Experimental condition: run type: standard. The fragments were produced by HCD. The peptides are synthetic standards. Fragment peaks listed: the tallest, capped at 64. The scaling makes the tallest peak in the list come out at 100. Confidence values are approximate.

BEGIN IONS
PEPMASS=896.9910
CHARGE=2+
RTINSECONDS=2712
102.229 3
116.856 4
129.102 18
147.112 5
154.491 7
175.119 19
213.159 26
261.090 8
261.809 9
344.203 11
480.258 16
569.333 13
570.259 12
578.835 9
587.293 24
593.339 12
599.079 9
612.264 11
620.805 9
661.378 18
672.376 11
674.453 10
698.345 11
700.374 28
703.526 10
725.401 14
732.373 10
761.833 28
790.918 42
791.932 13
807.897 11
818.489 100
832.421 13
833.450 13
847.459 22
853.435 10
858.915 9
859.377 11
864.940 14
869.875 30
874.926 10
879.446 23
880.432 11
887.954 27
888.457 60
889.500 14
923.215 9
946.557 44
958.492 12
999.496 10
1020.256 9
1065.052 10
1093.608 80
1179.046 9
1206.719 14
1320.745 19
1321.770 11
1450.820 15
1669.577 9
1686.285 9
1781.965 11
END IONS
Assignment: VLMENIFQPKLAAYR - 0.99
Calculated monoisotopic mass: 1791.9706 Da; Precursor error: -1.7 ppm; Share of listed intensity explained: 47%; Cleavages seen: 11 of 14; Observed mass: 1791.967 Da
Ions assigned: y1 175.119 | b2 213.159 | internal-ME 261.090 | b3 344.203 | y4 480.258 | b5-NH3 570.259 | b5 587.293 | y5 593.339 | a6 672.376 | b6 700.374 | y12++ 725.401 | y13++ 790.918 | y7 818.489 | y14++ 847.459 | y8 946.557 | y9 1093.608 | y10 1206.719 | y11 1320.745